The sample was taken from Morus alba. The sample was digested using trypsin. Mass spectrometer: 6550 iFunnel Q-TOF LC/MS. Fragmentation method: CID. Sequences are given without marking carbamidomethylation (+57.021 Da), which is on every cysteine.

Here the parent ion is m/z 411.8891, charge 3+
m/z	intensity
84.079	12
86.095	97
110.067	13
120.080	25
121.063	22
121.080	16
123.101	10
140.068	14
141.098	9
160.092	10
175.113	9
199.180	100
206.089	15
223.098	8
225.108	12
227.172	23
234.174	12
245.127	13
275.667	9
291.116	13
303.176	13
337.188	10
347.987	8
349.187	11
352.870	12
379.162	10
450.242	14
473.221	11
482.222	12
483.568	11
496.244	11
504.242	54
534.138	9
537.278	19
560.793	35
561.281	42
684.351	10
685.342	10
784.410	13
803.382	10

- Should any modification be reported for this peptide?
  No, none.

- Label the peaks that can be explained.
  y3 (303.176) | y4 (450.242) | y5 (537.278) | y6 (684.351) | y8++ (504.242) | y9++ (560.793) | b2 (227.172) | b6 (784.410) | y7-H2O (803.382) | a2 (199.180) | imm(L/I) (86.095) | imm(F) (120.080)

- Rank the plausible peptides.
  LLWHFSFGAR, probability 99%

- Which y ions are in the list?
  y3, y4, y5, y6, y8 and y9.

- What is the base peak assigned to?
  That peak, m/z 199.180, is a2: the first 2 residues (LL), charge 1+, minus CO.

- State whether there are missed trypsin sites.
  No site was missed.

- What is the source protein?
  E1 ubiquitin-activating enzyme (L484_011695, W9QQR2, Morus notabilis), residues 420 to 429.